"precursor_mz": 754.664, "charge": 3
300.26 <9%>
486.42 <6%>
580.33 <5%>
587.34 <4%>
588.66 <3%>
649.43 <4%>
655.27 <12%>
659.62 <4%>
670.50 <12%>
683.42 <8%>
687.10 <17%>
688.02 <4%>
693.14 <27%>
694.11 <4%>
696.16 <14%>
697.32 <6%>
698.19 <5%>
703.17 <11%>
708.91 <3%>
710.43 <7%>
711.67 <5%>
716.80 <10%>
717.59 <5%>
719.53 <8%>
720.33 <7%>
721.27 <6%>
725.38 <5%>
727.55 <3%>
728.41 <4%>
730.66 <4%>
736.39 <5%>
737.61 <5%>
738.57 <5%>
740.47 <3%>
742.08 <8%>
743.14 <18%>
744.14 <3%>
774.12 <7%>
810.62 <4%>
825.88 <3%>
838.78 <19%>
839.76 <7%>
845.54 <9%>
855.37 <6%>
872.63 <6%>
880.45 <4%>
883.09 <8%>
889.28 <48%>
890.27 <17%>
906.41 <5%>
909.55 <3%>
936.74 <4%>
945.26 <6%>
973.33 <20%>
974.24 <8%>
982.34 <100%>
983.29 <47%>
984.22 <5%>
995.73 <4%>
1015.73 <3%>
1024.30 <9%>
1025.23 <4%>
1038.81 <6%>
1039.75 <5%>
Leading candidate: DAIWTERPFNSDSYSE(+57.02)C(+57.02)K (70%); something else (30%)
Observed mass: 2260.970 Da
Assigned peaks: 982.34 (y15^2) | 889.28 (y14^2) | 973.33 (y15-H2O^2 or y15-NH3^2) | 838.78 (y13^2) | 743.14 (y5) | 696.16 (y11^2) | 655.27 (y15^3) | 716.80 (b12^2 or y17^3) | 300.26 (b3) | 774.12 (y12^2) | 872.63 (b7) | 486.42 (b4) | 580.33 (y4) | 725.38 (y5-H2O) | 587.34 (b5) | 744.14 (y5 M+1)

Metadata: The sample material stems from Homo sapiens. Sample details: material: carotid atherosclerotic plaque tissue; clinical group: carotid atherosclerosis; method: SDS-PAGE in-gel tryptic digest, label-free LC-MS/MS; fraction: gel band 1. Proteolysis was carried out with trypsin. The fragments were produced by CID. The fragment scans are low resolution (about ±0.5 m/z).